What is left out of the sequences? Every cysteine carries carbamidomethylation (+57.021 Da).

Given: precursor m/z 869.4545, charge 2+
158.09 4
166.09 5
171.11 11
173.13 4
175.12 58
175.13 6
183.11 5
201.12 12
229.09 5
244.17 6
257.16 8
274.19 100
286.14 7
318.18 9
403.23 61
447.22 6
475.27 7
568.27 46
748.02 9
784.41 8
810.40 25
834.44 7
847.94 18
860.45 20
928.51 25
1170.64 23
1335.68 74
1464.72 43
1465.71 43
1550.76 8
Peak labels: 175.12 y1 +R; 274.19 y2 +V; 403.23 y3 +E; 928.51 y8; 1170.64 y10 +LE; 784.41 y13^2 +FLD(na); 171.11 b2 +AV; 318.18 b3 +F; 568.27 b5 +LD(na); 810.40 b7 +LE; 1335.68 b12; 1464.72 b13 +E; 158.09 y1-NH3; 257.16 y2-NH3; 1550.76 y13-NH3; 860.45 prec-H2O^2; 173.13 int TV-CO; 183.11 int TV-H2O; 201.12 int TV
Top hit: AVFLDLEPTVIDEVR + a sodium ion in place of a proton (+21.982 Da) (site open)
Match probability: 0.90
Competing matches: none close

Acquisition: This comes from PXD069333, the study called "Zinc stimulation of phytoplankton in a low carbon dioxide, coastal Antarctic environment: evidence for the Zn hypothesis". Shipboard incubation experiments with natural coastal Antarctic phytoplankton communities tested whether zinc, iron and vitamin B12 limit growth. Seawater was amended with iron, zinc, B12, combinations, or the iron chelator desferrioxamine B, and the biomass was analysed by metaproteomics to detect zinc and iron stress proteins. Sample conditions: organism: marine phytoplankton community (marine metagenome); material: seawater particulate biomass on GFF filter; setting: coastal Antarctic surface ocean, shipboard incubation; treatment: unamended control. Protein cleavage by trypsin. Instrument: Orbitrap Fusion.